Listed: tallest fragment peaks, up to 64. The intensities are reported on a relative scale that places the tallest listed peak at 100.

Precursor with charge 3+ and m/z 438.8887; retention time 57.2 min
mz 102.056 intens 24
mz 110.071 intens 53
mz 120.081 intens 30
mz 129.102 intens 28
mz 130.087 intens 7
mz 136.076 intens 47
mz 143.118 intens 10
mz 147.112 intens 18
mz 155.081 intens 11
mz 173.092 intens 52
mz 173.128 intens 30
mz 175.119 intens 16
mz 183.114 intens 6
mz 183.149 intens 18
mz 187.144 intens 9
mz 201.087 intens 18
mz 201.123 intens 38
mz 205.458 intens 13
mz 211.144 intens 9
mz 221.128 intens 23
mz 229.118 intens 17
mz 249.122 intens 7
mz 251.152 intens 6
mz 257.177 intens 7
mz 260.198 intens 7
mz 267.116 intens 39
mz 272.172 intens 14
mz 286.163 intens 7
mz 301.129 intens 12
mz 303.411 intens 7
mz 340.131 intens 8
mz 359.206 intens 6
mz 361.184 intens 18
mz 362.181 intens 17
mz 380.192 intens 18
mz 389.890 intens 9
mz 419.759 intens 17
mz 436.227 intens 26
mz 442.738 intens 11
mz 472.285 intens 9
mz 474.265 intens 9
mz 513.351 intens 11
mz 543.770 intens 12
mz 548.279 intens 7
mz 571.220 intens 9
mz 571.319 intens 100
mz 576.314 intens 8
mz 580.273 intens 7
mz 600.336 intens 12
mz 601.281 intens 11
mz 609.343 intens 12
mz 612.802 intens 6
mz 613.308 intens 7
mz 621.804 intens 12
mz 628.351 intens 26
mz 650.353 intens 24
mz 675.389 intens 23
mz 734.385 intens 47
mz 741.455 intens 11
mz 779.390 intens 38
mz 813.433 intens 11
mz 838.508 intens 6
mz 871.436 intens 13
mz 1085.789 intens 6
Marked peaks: {"175.119": "y1", "272.172": "y2", "472.285": "y4", "609.343": "y5", "813.433": "y7", "442.738": "y8 2+", "543.770": "y10 2+", "601.281": "y11 2+", "229.118": "b2", "201.123": "a2", "110.071": "imm H", "120.081": "imm F"}
Putative peptide: LDSDAGFHSLPR
Reliability: 98%
Next best: none in contention
Modifications: none
Chemical formula: C57H87N17O19
Error: +6.0 ppm
Explained intensity: 20%
Backbone bonds with an ion: 8 of 11
Protein match: NHS-like protein 1 (NHSL1, Q5SYE7)
Residues: 320-331
Organism: Homo sapiens
Measured neutral mass: 1313.644 Da
Residues the ladder does not order: S3-D4, G6-F7, S9-L10
Probably mixed in: AEELHYPLGER/3 at m/z 438.55, with b2 201.087, y3 361.184, y4 474.265, y5 571.319, b5 580.273, y6 734.385, y7 871.436

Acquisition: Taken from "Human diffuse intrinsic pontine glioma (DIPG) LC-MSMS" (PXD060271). The sample was taken from Homo sapiens. The enzyme used for digestion was trypsin. Fragmentation: HCD; instrument: Q Exactive HF.